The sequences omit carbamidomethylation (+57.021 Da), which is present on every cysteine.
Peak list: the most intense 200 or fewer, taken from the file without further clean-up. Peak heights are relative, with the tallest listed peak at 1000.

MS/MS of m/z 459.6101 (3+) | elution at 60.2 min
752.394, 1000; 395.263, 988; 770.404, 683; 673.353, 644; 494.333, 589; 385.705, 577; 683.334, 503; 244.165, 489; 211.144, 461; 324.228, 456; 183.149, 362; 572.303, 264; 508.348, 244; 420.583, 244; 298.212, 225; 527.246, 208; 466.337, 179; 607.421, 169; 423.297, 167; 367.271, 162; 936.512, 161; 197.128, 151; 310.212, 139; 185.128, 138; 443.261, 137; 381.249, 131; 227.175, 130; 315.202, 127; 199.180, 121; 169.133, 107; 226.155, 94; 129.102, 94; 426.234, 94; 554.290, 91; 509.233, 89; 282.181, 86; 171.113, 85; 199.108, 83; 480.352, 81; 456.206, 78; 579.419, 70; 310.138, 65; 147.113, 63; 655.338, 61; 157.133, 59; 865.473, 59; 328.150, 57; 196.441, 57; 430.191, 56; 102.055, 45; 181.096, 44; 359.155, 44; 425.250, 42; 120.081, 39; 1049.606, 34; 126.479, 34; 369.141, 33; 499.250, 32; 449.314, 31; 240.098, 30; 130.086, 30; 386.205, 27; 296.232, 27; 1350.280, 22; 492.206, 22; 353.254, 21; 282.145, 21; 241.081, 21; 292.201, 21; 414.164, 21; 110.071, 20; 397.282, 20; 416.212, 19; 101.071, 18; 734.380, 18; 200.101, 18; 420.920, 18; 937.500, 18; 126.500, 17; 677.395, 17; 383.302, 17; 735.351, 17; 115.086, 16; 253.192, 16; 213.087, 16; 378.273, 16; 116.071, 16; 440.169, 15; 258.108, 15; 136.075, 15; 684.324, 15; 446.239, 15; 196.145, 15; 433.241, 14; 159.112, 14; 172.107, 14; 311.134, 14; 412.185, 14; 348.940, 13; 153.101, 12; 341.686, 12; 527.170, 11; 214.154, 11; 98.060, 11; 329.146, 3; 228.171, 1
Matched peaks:
147.11: y1 +K
244.17: y2 +P
315.20: y3 +A
443.26: y4 +Q
572.30: y5 +E
673.35: y6 +T
770.40: y7 +P
385.71: y7++
197.13: b2 +VP
310.21: b3 +L
423.30: b4 +I
494.33: b5 +A
607.42: b6 +I
129.10: y1-H2O
130.09: y1-NH3
226.16: y2-H2O
425.25: y4-H2O
426.23: y4-NH3
554.29: y5-H2O
655.34: y6-H2O
752.39: y7-H2O
865.47: y8-H2O
433.24: y8-H2O++
936.51: y9-H2O
937.50: y9-NH3
1049.61: y10-H2O
292.20: b3-H2O
169.13: a2
466.34: a5
579.42: a6
157.13: int(IA-CO)
171.11: int(PT-CO)
172.11: int(QA-CO)
181.10: int(PT-H2O)
183.15: int(PL-CO)
185.13: int(IA)
199.11: int(PT)
199.18: int(LI-CO)
200.10: int(QA)
211.14: int(PL)
227.18: int(LI)
240.10: int(EQ-H2O)
258.11: int(EQ)
282.18: int(AIP)
298.21: int(LIA)
310.14: int(PTE-H2O)
311.13: int(EQA-H2O)
324.23: int(PLI)
328.15: int(PTE)
329.15: int(EQA)
359.16: int(TEQ)
395.26: int(PLIA)
430.19: int(TEQA)
456.21: int(PTEQ)
508.35: int(PLIAI)
527.25: int(PTEQA)
101.07: immonium Q
102.06: immonium E
386.21: y7++ M+1
Peptide matches:
1. VPLIAIPTEQAPK (confidence 99%)
PTMs: none
Calculated monoisotopic mass: 1375.8075 Da
Share of listed intensity explained: 84%
Backbone bonds with an ion: 11 of 12
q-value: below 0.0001
Protein: RNB domain-containing protein (SMACR_07544, A0A8S8ZWR5)
Organism: Sordaria macrospora
Observed mass: 1375.808 Da
Order not shown by the fragments: V1-P2

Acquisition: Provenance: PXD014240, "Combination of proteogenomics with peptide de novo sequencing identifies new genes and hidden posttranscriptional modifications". Organism of origin: Sordaria macrospora. Sample conditions: strain: R19027 (wild type); genotype: wild type; genome: PRJNA391581; material: mycelium; time: 7 days; medium: BMM liquid medium; method: trypsin digestion, pH 8. Proteolysis: trypsin.